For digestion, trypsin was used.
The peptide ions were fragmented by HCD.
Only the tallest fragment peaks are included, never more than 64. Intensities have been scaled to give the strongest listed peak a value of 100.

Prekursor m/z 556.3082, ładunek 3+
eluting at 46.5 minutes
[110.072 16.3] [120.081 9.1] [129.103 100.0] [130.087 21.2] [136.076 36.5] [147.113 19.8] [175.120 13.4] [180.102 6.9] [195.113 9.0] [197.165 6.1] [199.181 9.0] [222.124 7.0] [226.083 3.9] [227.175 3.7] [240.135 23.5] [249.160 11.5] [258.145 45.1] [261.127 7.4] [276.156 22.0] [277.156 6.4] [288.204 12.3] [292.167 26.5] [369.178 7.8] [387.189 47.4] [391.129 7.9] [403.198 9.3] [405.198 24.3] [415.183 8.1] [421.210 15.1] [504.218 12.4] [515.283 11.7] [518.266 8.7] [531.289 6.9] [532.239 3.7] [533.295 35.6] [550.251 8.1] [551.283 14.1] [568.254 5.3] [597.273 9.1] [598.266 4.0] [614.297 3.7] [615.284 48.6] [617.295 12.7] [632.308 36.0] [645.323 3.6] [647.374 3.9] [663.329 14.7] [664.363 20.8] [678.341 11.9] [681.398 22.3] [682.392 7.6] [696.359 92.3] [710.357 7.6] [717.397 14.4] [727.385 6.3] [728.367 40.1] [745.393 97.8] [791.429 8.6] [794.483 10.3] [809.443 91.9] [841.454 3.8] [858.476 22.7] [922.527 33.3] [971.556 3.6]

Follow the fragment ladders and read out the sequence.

The precursor sits at m/z 556.3082 with charge 3+, so the neutral mass is 1665.903 Da.

The y series goes from the C-terminus, and its starting value is water plus a proton (19.018):
y1 147.113: +128.095 = K
y2 276.156: +129.043 = E
y3 405.198: +129.042 = E
y4 533.295: +128.097 = K
y5 696.359: +163.064 = Y
y6 809.443: +113.084 = L/I
y7 922.527: +113.084 = L/I
Delta (MH+ - last y): 744.38 = a stretch that the mass alone does not identify

The b series is read from the N-terminus and starts from a proton (1.007):
b ion 518.266: +517.259 = a stretch that the mass alone does not identify
b ion 632.308: +114.042 = N
b ion 745.393: +113.085 = L/I
b ion 858.476: +113.083 = L/I
b ion 971.556: +113.080 = L/I

Together the steps give {517.259}NLLLYKEEK, with each open stretch written as its mass. Each L may be isoleucine.

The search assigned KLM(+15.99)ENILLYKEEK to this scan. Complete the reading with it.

KLM(+15.99)E accounts for the 517.259 gap (calc. 517.257).
Peptide mass: 1665.901 Da (calculated).

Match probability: 99%
Explained peaks: 147.113 y1 +K, 276.156 y2 +E, 405.198 y3 +E, 533.295 y4 +K, 696.359 y5 +Y, 809.443 y6 +L, 922.527 y7 +L, 195.113 b3^2 +KLM(+15.99), 518.266 b4 +E, 632.308 b5 +N, 745.393 b6 +I, 858.476 b7 +L, 971.556 b8 +L, 129.103 y1-18, 130.087 y1-17, 258.145 y2-18, 387.189 y3-18, 515.283 y4-18, 678.341 y5-18, 791.429 y6-18, 614.297 b5-18, 615.284 b5-17, 681.398 b6-64, 727.385 b6-18, 728.367 b6-17, 794.483 b7-64, 841.454 b7-17, 717.397 a6, 199.181 IL-28 internal, 227.175 IL internal, 249.160 LY-28 internal, 261.127 LM(+15.99) internal, 277.156 LY internal, 292.167 YK internal, 391.129 M(+15.99)EN internal, 403.198 YKE-18 internal, 421.210 YKE internal, 550.251 YKEE internal, 136.076 immonium Y